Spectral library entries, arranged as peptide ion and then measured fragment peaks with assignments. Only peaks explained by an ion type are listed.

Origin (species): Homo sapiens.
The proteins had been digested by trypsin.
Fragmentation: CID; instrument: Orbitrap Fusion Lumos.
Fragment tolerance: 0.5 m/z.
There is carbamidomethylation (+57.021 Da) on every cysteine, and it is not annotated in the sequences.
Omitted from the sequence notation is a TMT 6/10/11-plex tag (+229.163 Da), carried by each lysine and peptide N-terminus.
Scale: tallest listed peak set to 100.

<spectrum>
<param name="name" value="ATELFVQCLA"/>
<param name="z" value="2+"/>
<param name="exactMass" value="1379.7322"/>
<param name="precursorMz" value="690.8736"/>
<mz>363.20 473.19 491.22 492.14 644.34 681.90 737.32 791.47 850.48 890.52 891.59 1018.59 1019.69 1178.58</mz>
<h>22 9 43 5 17 30 17 38 7 100 4 51 5 21</h>
<label>"y3" "y4-H2O" "y4" "y4 iso1" "b4" "precursor-H2O 2+" "y6" "b5" "y7" "b6" "b6 iso1" "b7" "b7 iso1" "b8"</label>
</spectrum>
Est. probability: 0.99